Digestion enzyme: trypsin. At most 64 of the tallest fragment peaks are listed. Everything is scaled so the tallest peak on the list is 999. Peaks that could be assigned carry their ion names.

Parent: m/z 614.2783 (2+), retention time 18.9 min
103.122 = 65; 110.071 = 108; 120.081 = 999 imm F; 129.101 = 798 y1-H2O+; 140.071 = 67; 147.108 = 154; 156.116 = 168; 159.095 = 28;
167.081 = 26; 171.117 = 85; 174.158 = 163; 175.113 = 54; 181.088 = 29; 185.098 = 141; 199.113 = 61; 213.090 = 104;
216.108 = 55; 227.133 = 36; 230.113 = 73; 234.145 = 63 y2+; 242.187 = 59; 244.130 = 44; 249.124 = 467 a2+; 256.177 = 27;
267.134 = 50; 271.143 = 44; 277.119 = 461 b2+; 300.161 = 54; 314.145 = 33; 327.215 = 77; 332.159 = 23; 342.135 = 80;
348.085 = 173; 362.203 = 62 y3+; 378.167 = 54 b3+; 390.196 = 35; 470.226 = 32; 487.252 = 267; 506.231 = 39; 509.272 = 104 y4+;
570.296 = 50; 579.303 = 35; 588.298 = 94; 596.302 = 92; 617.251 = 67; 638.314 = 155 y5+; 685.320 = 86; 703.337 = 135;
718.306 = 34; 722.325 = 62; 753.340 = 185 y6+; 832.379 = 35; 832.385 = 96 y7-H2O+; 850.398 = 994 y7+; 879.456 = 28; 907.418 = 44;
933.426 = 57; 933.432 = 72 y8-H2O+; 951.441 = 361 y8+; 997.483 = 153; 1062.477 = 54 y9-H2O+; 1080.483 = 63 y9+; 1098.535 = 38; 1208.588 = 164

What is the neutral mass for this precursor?
In daltons, 1226.542, from (m/z − 1.00728) × 2.

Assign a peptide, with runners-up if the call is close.
FETPDEFQSK, firm, 99%

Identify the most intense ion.
m/z 120.081, ion imm F, the immonium ion of phenylalanine.

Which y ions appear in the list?
y2, y3, y4, y5, y6, y7, y8 and y9.

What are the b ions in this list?
b2 and b3.